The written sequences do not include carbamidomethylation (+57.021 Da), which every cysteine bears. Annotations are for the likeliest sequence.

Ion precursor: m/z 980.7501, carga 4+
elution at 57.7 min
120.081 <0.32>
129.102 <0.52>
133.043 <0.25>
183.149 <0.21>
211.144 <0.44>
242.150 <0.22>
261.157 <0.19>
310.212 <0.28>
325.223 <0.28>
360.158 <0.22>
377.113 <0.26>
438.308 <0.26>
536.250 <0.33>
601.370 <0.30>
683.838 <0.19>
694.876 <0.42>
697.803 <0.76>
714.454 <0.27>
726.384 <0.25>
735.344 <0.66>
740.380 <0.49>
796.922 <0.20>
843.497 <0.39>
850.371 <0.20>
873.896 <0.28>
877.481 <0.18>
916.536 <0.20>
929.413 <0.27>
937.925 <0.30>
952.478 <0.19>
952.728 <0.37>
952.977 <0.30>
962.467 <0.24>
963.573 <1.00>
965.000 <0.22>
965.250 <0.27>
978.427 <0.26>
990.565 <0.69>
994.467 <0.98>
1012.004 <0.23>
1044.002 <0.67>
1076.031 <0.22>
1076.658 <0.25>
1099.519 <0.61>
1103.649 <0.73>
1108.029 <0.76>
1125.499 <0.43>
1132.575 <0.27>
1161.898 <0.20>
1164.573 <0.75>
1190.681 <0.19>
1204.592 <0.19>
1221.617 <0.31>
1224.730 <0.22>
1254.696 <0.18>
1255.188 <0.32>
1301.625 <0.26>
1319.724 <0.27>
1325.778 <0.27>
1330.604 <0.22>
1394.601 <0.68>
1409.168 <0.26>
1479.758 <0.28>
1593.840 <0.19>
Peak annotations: 994.467: y19++, 1108.029: y21++, 697.803: y14++, 1164.573: y22++, 1103.649: b9, 990.565: b8, 1394.601: y14, 1044.002: y20++, 735.344: y7, 1099.519: y21-NH3++, 129.102: y1-H2O, 740.380: b12++, 211.144: b2, 1125.499: y11, 843.497: b7, 952.728: y34++++ isotope, 536.250: y5, 1255.188: b21-NH3++, 120.081: immonium F, 952.977: y34++++ 2nd isotope, 937.925: y18++, 601.370: b5, 310.212: b3, 325.223: int(PVK), 1479.758: b12, 873.896: y17++, 714.454: b6, 929.413: y18-NH3++, 1132.575: y22-CH4SO++, 1319.724: b11, 1409.168: y26++, 377.113: int(SEC), 438.308: b4, 978.427: y10, 133.043: immonium C(cam), 962.467: y19-CH4SO++, 1012.004: y20-CH4SO++, 1076.031: y21-CH4SO++, 242.150: int(IQ), 1330.604: y14-CH4SO, 183.149: a2, 796.922: b13++, 850.371: y8, 1190.681: b10, 261.157: y2, 952.478: y34++++, 1254.696: b21-H2O++
What it could be: {"IPVKYLEFISECIIQVLQSKHPGDFGADAQGAM(+15.99)NK": "99%"}
Molecular formula: C175H275N45O53S2; Theoretical neutral mass: 3918.9648 Da; Mass error: +1.6 ppm; Bond coverage: 25 of 34; Protein's organism: Homo sapiens; Neutral mass: 3918.971 Da

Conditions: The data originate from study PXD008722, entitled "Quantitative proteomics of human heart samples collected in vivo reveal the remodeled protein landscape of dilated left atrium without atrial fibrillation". Sampled organism(s): Homo sapiens. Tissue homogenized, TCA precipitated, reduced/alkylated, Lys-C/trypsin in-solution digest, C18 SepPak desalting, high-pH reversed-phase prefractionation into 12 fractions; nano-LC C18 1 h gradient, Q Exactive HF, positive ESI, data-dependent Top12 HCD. Sample details: material: right atrium biopsy; clinical group: mitral valve regurgitation; fraction: 7. The peptides result from digestion with trypsin. Fragmented using HCD.